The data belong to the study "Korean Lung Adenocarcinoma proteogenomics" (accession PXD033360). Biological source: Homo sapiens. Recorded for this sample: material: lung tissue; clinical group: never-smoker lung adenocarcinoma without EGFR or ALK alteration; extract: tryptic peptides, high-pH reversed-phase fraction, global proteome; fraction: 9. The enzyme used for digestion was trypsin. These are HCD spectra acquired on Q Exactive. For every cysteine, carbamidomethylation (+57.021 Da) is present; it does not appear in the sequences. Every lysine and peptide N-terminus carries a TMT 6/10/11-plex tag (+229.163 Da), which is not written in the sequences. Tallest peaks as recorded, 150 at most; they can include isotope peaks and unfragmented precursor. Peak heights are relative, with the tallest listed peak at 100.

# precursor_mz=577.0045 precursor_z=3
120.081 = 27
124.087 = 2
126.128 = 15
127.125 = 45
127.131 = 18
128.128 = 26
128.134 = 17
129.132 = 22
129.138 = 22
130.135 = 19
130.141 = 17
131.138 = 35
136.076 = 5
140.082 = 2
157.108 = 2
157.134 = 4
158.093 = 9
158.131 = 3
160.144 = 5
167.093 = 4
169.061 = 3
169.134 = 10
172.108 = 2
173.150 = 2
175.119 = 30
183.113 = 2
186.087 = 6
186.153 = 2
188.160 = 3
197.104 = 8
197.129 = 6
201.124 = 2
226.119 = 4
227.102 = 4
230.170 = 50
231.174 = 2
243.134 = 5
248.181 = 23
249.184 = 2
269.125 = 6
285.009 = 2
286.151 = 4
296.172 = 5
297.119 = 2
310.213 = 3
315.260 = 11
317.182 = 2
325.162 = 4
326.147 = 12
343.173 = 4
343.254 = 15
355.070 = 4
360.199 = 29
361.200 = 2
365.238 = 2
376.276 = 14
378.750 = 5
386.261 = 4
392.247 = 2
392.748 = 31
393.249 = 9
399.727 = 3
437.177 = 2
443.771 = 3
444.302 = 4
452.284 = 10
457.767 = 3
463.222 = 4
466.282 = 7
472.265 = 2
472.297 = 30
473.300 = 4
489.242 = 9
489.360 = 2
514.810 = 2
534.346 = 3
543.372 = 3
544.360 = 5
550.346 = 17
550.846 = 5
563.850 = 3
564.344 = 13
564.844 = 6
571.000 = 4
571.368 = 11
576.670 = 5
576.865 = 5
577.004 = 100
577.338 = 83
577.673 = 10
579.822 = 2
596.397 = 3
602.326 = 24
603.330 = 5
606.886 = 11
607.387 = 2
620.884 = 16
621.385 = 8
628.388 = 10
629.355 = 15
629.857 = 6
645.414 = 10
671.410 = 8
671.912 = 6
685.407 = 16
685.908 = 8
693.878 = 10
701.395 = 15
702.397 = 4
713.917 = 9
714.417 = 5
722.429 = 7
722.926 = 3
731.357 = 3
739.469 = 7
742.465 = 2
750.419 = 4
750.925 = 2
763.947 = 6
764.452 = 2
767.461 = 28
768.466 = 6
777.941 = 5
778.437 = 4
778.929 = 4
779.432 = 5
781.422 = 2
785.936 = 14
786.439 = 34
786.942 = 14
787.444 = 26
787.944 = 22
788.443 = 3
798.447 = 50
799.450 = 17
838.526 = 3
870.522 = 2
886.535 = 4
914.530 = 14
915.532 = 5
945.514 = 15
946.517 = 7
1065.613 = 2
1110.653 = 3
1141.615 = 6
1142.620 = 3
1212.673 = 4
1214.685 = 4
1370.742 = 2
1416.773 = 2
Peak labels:
* 175.119 = y1 +R
* 360.199 = y3 +GQ
* 489.242 = y4 +E
* 602.326 = y5 +L
* 701.395 = y6 +V
* 798.447 = y7 +P
* 399.727 = y7^2
* 945.514 = y8 +F
* 579.822 = y10^2 +GR
* 629.355 = y11^2 +V
* 693.878 = y12^2 +E
* 343.254 = b1 +I
* 472.297 = b2 +E
* 571.368 = b3 +V
* 628.388 = b4 +G
* 392.748 = b5^2 +R
* 466.282 = b6^2 +F
* 514.810 = b7^2 +P
* 564.344 = b8^2 +V
* 620.884 = b9^2 +L
* 685.407 = b10^2 +E
* 713.917 = b11^2 +G
* 777.941 = b12^2 +Q
* 157.108 = y1-18
* 158.093 = y1-17
* 286.151 = y2-17
* 343.173 = y3-17
* 781.422 = y7-17
* 1141.615 = y10-17
* 767.461 = b5-17
* 914.530 = b6-17
* 457.767 = b6-17^2
* 1110.653 = b8-17
* 315.260 = a1
* 444.302 = a2
* 543.372 = a3
* 571.000 = parent-18^3
* 577.004 = parent^3
* 169.134 = PV-28 internal
* 186.087 = GQ internal
* 197.129 = PV internal
* 243.134 = LE internal
* 310.213 = PVL internal
* 361.200 = GRF internal
* 120.081 = immonium F
* 230.170 = whole tag
* 126.128 = reporter ion
* 127.125 = reporter ion
* 127.131 = reporter ion
* 128.128 = reporter ion
* 128.134 = reporter ion
* 129.132 = reporter ion
* 129.138 = reporter ion
* 130.135 = reporter ion
* 130.141 = reporter ion
* 131.138 = reporter ion
* 231.174 = whole tag isotope
* 393.249 = b5^2 isotope
* 473.300 = b2 isotope
* 564.844 = b8^2 isotope
* 577.338 = parent^3 isotope
* 577.673 = parent^3 2nd isotope
* 603.330 = y5 isotope
* 621.385 = b9^2 isotope
* 629.857 = y11^2 isotope
* 685.908 = b10^2 isotope
* 702.397 = y6 isotope
* 714.417 = b11^2 isotope
* 768.466 = b5-17 isotope
* 778.437 = b12^2 isotope
* 799.450 = y7 isotope
* 915.532 = b6-17 isotope
* 946.517 = y8 isotope
* 1142.620 = y10-17 isotope
First choice: IEVGRFPVLEGQR
Confidence: high, 99%
Precursor mass error: +1.8 ppm | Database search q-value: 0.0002 | Protein's organism: Homo sapiens | Neutral mass: 1727.992 Da | Residues the ladder does not order: none